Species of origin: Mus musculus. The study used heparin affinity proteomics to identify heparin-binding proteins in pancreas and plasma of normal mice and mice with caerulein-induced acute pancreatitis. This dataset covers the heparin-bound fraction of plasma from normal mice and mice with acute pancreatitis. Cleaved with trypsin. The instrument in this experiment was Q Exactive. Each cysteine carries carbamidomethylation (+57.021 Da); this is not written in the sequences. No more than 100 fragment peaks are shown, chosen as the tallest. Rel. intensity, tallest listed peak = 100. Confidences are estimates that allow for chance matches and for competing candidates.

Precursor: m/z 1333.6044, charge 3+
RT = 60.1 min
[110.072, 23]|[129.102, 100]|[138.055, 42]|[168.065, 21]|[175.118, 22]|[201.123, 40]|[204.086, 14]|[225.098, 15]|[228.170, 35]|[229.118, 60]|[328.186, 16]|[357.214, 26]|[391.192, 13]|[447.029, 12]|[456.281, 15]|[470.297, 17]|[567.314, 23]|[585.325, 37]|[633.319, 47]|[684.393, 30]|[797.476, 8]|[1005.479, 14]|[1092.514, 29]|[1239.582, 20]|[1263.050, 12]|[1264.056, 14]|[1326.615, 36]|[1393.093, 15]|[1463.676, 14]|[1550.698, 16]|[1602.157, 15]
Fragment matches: 175.118 is y1 | 391.192 is y3 | 633.319 is y5 | 1005.479 is y9 | 1092.514 is y10 | 1239.582 is y11 | 1326.615 is y12 | 1463.676 is y13 | 1550.698 is y14 | 1263.050 is y23++ | 229.118 is b2 | 328.186 is b3 | 456.281 is b4 | 585.325 is b5 | 684.393 is b6 | 797.476 is b7 | 567.314 is b5-H2O | 201.123 is a2 | 225.098 is SH internal | 228.170 is VK internal | 357.214 is VKE internal | 470.297 is KEVI internal | 110.072 is Imm-H
Possible identities:
1. EVVKEVITSDDGSDCGDATELDISHSFSGSLDELSER - 90%
Modifications: only the fixed ones; Calculated mass: 3997.7859 Da; Mass error: +1.4 ppm; Intensity explained: 71%; Precursor neutral mass: 3997.791 Da